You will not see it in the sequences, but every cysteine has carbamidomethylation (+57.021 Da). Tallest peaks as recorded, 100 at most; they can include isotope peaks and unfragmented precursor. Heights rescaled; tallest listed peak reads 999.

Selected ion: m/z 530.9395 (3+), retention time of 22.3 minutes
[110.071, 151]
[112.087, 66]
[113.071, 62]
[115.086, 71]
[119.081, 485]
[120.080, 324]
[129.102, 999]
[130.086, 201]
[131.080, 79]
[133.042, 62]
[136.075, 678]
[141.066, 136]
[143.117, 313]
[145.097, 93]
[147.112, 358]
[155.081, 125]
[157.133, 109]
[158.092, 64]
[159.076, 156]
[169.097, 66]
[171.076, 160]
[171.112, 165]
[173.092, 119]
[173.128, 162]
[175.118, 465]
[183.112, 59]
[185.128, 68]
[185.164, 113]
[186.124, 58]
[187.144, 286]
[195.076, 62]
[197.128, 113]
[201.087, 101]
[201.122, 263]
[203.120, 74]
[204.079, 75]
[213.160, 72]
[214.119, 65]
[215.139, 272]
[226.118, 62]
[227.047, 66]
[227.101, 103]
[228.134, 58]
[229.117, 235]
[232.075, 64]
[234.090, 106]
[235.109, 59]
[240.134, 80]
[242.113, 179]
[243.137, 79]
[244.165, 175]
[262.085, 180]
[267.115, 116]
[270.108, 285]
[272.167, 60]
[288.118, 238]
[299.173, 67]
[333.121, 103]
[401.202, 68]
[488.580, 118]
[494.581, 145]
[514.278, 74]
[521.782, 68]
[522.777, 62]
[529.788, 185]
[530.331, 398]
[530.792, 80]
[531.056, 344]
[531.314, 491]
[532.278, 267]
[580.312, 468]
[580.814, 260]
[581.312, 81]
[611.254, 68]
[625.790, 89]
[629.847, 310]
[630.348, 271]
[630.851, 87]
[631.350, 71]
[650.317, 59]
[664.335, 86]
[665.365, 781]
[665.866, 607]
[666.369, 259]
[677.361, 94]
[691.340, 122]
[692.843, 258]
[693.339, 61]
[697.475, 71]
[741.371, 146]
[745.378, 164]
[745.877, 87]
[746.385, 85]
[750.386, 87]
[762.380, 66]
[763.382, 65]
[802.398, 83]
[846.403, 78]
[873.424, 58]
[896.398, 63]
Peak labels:
ion	m/z
imm(R-NH3)	112.087
imm(C(cam))	133.042
imm(Y)	136.075
y1-NH3	158.092
y1	175.118
internal-GPA	226.118
a2	234.090
b2	262.085
b3	333.121
y4	580.312
y4 M+1	581.312
y11²⁺	629.847
y11²⁺ M+1	630.348
y11²⁺ M+2	630.851
y11²⁺ M+3	631.350
y12²⁺	665.365
y12²⁺ M+1	665.866
y12²⁺ M+2	666.369
y5	677.361
y13²⁺	745.378
y13²⁺ M+1	745.877
y13²⁺ M+2	746.385
Candidate: TCAVTGPARPELYR
Confidence: very strong, 99%
Close rivals: n/a
Mods: only the fixed ones
Chemical formula: C68H111N21O21S
Precursor mass error: -1.1 ppm
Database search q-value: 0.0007

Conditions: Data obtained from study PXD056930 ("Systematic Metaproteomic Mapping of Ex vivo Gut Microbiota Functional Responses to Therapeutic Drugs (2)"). The study tests how 312 therapeutic compounds affect the metaproteomes of six ex vivo cultured human gut microbiota, looking at functional redundancy and antimicrobial resistance proteins. This deposit holds two label-free runs from the drug-screen plates. Conditions of this sample: organism: human gut metagenome; material: feces (ex vivo cultured gut microbiota). The protease used was trypsin. Measured on Orbitrap Exploris 480 (HCD).